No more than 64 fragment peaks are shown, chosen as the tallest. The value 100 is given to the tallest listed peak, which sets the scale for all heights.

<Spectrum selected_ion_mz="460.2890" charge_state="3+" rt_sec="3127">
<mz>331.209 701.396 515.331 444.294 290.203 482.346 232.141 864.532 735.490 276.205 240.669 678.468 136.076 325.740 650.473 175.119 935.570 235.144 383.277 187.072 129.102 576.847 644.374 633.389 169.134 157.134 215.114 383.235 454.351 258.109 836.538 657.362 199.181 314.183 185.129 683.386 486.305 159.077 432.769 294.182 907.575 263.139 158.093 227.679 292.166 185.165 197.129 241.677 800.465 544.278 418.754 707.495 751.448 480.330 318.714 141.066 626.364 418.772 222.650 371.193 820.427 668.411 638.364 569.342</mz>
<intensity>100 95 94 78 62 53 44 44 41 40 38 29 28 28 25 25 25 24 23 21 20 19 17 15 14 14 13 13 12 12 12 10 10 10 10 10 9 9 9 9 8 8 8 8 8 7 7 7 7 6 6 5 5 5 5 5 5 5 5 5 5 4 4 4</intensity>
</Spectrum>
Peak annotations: {"175.12": "y1", "232.14": "y2", "331.21": "y3", "444.29": "y4", "222.65": "y4++", "515.33": "y5", "644.37": "y6", "701.40": "y7", "800.47": "y8", "576.85": "y11++", "633.39": "y12++", "383.28": "b3", "482.35": "b4", "241.68": "b4++", "290.20": "b5++", "678.47": "b6", "735.49": "b7", "864.53": "b8", "432.77": "b8++", "935.57": "b9", "158.09": "y1-NH3", "215.11": "y2-NH3", "314.18": "y3-NH3", "626.36": "y6-H2O", "683.39": "y7-H2O", "199.18": "a2", "454.35": "a4", "650.47": "a6", "707.50": "a7", "836.54": "a8", "907.58": "a9", "157.13": "internal-AL-CO", "159.08": "internal-GE-CO", "169.13": "internal-VP-CO", "185.13": "internal-AL", "187.07": "internal-GE", "197.13": "internal-VP", "258.11": "internal-GEA", "371.19": "internal-GEAL"}
Putative IDs: {"LLRVPVGEALVGR": "almost certain"}
Modifications: none | Molecular formula: C62H111N19O16 | Mass error: -0.3 ppm | Bond coverage: 12 of 12 | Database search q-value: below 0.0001 | Neutral mass: 1377.845 Da

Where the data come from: Species in the dataset: Sulfurospirillum multivorans and Sulfurospirillum cavolei NBRC 109482. The digest was prepared with trypsin. Instrument: Orbitrap Fusion; fragmentation: HCD.